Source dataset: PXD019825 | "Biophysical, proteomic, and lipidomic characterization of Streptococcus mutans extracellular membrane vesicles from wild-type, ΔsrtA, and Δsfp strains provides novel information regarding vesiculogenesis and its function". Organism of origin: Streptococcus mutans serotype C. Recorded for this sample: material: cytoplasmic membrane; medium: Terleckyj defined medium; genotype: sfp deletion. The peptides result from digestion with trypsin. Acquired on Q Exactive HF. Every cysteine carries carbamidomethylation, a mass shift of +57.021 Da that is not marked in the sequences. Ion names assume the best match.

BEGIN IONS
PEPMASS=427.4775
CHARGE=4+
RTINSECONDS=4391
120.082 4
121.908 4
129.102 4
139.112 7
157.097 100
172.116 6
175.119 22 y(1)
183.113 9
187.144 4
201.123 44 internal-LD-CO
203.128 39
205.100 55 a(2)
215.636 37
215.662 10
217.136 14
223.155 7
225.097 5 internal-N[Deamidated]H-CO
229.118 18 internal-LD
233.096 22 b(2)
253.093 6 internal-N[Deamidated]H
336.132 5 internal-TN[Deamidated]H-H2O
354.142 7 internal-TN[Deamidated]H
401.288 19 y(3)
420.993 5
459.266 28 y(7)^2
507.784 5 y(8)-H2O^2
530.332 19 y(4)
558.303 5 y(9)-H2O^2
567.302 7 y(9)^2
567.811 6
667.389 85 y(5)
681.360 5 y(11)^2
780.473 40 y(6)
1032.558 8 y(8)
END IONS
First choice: TMLDLTN[Deamidated]HIHELLR
Certainty: secure, 98%
Not ruled out: none found
Mods: deamidation on N7 | Elemental formula: C74H123N21O23S | Error: -0.7 ppm | Explained intensity: 61% | Backbone bonds with an ion: 10 of 13 | Measured neutral mass: 1705.881 Da | Order not fixed by the main ion series: T1-M2, D4-L5